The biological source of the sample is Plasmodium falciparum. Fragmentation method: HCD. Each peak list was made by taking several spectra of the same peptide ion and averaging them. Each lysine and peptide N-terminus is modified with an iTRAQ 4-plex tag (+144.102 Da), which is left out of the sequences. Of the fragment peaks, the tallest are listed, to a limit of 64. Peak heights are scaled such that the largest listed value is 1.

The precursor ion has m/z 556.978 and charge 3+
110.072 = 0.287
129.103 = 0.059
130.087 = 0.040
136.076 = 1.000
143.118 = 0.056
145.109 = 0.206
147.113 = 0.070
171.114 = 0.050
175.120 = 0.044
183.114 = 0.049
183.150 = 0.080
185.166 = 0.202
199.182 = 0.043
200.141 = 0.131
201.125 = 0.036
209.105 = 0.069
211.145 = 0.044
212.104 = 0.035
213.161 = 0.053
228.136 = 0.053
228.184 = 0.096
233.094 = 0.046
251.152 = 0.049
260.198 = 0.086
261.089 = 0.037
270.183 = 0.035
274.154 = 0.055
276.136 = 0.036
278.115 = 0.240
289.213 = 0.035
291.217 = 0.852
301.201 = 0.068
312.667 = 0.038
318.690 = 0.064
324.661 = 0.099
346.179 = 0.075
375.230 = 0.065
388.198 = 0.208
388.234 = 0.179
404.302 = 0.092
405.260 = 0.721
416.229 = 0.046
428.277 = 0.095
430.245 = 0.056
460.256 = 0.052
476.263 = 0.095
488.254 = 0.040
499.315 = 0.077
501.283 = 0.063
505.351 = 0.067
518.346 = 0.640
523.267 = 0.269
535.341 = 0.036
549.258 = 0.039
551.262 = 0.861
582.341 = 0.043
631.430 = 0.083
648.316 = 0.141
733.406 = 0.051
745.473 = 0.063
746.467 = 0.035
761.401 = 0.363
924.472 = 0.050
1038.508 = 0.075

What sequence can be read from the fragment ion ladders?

A precursor at m/z 556.978 with charge 3+ means a neutral mass of 1667.912 Da.

Starting from water plus a proton (19.018), the y series reads from the C-terminus:
y1 291.217: +272.199 = K(+144.10)
y2 405.260: +114.043 = N
y3 518.346: +113.086 = L/I
y4 631.430: +113.084 = L/I
y5 745.473: +114.043 = N
Final y -> MH+: 923.45 = a stretch that the mass alone does not identify

b fragments, read from the N-terminus, starting with one proton (1.007):
b1 274.154: +273.147 = E with the terminal +144.10
b2 388.198: +114.044 = N
b3 551.262: +163.064 = Y
b4 648.316: +97.054 = P
b5 761.401: +113.085 = L/I
b6 924.472: +163.071 = Y
b7 1038.508: +114.036 = N

matched_peptide = ENYPIYNILNK; calculated_mass = 1667.913 Da. The steps do not tell L from I, so the letters chosen there are not shown by the ladders.

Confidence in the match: 0.99
Peak labels: 136.076 (imm. Y), 551.262 (b3), 291.217 (y1), 405.260 (y2), 518.346 (y3), 761.401 (b5), 523.267 (a3), 278.115 (int NY), 388.198 (b2), 145.109 (whole tag), 388.234 (y2-NH3), 648.316 (b4), 200.141 (int NI-CO), 631.430 (y4), 183.150 (int PI-CO), 1038.508 (b7), 745.473 (y5), 274.154 (b1), 228.136 (int NI), 733.406 (a5), 924.472 (b6), 211.145 (int PI), 488.254 (int NYPI), 746.467 (y5 isotope)